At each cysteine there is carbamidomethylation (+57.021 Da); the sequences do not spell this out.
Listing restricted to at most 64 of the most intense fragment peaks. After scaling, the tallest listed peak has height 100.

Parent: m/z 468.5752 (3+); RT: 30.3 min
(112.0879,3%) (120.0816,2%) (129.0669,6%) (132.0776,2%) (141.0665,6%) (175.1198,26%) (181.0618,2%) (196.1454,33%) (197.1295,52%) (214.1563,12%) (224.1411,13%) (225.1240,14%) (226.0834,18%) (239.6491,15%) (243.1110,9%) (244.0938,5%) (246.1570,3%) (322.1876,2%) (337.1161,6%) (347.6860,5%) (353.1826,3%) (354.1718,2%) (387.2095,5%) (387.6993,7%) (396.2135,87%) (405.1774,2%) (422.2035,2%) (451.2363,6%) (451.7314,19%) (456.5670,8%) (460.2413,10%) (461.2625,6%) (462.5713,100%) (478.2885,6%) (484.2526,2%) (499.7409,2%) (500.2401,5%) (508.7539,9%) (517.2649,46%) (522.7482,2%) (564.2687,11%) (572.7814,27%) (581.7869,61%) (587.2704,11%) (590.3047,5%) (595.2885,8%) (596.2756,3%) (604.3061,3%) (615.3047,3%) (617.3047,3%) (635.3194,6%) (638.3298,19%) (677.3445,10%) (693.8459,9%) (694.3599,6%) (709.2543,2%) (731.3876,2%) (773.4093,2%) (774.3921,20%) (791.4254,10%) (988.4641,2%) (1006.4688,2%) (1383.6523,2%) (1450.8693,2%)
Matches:
1) QLENQPSEFRR 0.99
Modifications: none | Calculated mass: 1402.6953 Da | Explained intensity: 76% | Bonds covered: 8 of 10 | Species: Homo sapiens | Observed mass: 1402.704 Da
Interpreted peaks:
* 112.0879 = immonium R-NH3
* 120.0816 = immonium F
* 175.1198 = y1
* 214.1563 = a2
* 224.1411 = b2-H2O
* 225.1240 = b2-NH3
* 226.0834 = int EN-H2O
* 239.6491 = y3++
* 243.1110 = int NQ
* 244.0938 = int EN
* 347.6860 = y5++
* 353.1826 = b3-H2O
* 354.1718 = b3-NH3
* 387.2095 = y6-H2O++
* 387.6993 = y6-NH3++
* 396.2135 = y6++
* 451.2363 = y7-H2O++
* 451.7314 = y7-NH3++
* 460.2413 = y7++
* 461.2625 = y3-NH3
* 462.5713 = precursor-H2O+++
* 478.2885 = y3
* 508.7539 = y8-NH3++
* 517.2649 = y8++
* 572.7814 = y9-H2O++
* 581.7869 = y9++
* 590.3047 = y4-NH3
* 595.2885 = b5-H2O
* 596.2756 = b5-NH3
* 615.3047 = b10++
* 617.3047 = int PSEFR
* 638.3298 = y10++
* 677.3445 = y5-NH3
* 694.3599 = y5
* 773.4093 = y6-H2O
* 774.3921 = y6-NH3
* 791.4254 = y6

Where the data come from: The sample was sourced from Homo sapiens. The peptide ions were fragmented by HCD.